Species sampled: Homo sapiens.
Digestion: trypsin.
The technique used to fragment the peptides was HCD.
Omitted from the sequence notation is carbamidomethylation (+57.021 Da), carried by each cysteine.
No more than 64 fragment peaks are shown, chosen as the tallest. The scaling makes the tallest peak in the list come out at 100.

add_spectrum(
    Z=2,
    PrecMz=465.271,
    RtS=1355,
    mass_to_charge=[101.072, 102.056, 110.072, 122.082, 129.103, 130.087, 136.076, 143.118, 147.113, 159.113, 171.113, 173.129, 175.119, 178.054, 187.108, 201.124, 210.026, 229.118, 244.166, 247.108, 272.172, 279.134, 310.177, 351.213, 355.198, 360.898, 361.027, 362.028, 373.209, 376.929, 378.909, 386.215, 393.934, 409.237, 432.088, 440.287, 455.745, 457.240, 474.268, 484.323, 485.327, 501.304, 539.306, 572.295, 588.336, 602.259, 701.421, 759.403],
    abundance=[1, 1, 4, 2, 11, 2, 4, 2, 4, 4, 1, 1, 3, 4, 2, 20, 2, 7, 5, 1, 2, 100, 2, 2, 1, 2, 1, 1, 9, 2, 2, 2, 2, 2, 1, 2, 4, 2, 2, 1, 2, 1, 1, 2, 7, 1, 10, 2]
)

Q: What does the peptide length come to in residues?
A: It has 8 residues.

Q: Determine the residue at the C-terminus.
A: K, lysine.

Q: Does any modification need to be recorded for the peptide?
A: Nope.

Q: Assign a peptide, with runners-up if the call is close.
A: DLLSKPEK
Estimated confidence: 0.99
Other contenders: none in contention

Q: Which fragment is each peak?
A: imm. E 102.056, y(1)-H2O 129.103, y(1)-NH3 130.087, y(1) 147.113, a(2) 201.124, b(2) 229.118, y(6)(2+) 351.213, y(3)-H2O 355.198, y(3) 373.209, y(4) 501.304, y(5) 588.336, y(6) 701.421

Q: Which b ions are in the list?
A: b2.

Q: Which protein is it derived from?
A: RecQ-like DNA helicase BLM (BLM, P54132), residues 340 to 347.

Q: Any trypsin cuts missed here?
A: None were missed.

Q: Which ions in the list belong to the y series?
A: y1, y3, y4, y5 and y6.